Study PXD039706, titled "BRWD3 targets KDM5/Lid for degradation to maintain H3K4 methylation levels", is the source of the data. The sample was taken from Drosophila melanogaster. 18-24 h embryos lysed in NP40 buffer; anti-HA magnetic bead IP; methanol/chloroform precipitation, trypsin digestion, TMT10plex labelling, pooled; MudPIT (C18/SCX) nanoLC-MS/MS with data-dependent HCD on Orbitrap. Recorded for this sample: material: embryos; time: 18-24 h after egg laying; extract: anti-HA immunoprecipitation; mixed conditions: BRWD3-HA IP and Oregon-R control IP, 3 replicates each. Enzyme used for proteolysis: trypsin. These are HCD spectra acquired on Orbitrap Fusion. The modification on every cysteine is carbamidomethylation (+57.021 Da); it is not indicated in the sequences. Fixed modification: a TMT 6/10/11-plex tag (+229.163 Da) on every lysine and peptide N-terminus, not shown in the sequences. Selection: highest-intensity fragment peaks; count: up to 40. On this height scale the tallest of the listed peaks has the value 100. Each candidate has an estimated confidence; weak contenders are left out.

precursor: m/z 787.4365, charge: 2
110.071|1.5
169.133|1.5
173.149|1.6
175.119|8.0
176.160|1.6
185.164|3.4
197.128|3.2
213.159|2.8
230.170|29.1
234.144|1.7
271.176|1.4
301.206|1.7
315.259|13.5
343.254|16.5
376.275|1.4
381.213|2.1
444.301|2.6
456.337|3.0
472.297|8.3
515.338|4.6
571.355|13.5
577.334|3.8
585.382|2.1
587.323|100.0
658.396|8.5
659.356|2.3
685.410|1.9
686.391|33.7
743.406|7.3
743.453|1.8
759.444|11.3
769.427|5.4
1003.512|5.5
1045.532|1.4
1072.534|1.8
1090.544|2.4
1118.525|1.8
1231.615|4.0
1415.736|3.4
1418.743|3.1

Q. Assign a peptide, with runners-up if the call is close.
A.
#1 IIESDTDSPVIR: secure

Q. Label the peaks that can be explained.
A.
175.119,y1
571.355,y5
1118.525,y10
1231.615,y11
343.254,b1
456.337,b2
585.382,b3
1003.512,b7
1090.544,b8
271.176,y2-NH3
769.427,b5-H2O
1072.534,b8-H2O
315.259,a1
230.170,whole tag

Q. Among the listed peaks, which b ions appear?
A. b1, b2, b3, b7 and b8.

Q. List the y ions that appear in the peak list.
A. y1, y5, y10 and y11.